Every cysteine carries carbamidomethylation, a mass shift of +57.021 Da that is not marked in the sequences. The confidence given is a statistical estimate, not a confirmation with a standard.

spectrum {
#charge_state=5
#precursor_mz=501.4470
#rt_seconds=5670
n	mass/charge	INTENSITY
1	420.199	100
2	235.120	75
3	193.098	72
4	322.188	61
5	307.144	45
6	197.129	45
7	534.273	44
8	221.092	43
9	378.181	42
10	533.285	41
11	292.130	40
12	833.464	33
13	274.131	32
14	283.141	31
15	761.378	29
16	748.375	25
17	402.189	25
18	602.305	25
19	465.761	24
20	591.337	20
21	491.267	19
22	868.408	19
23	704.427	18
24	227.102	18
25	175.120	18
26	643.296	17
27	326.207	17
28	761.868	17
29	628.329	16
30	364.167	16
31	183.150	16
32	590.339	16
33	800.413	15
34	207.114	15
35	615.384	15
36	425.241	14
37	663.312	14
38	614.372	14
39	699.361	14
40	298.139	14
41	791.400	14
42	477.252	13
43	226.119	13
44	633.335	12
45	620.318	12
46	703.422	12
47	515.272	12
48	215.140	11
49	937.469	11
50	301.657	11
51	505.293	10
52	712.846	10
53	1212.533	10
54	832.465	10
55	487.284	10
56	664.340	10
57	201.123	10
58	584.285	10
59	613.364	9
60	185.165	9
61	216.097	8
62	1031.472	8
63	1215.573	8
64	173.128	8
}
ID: HPGQISAGYAPVLDCHTAHIACK
Probability: 99%
Mass error: +3.6 ppm; Explained intensity: 65%; Bonds covered: 16 of 22; Neutral mass: 2502.199 Da
Assigned peaks:
* 173.128 = internal IS-28
* 193.098 = internal GY-28
* 197.129 = internal PV
* 201.123 = internal IS
* 216.097 = internal SAG
* 221.092 = internal GY
* 235.120 = b_2
* 274.131 = b_3-18
* 283.141 = internal PGQ
* 292.130 = internal AGY
* 301.657 = b_6-18(2+)
* 307.144 = y_2
* 322.188 = internal AHI
* 378.181 = y_3
* 402.189 = b_4-18
* 420.199 = b_4
* 425.241 = internal PVLD
* 491.267 = y_4
* 505.293 = a_5
* 515.272 = b_5-18
* 533.285 = b_5
* 602.305 = b_6-18
* 620.318 = b_6
* 628.329 = y_5
* 663.312 = y_11(2+)
* 699.361 = y_6
* 712.846 = y_12(2+)
* 748.375 = b_8
* 761.378 = y_13(2+)
* 800.413 = y_7
* 937.469 = y_8
* 1212.533 = y_10

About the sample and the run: The sample was prepared from Homo sapiens. Dissociation method: HCD.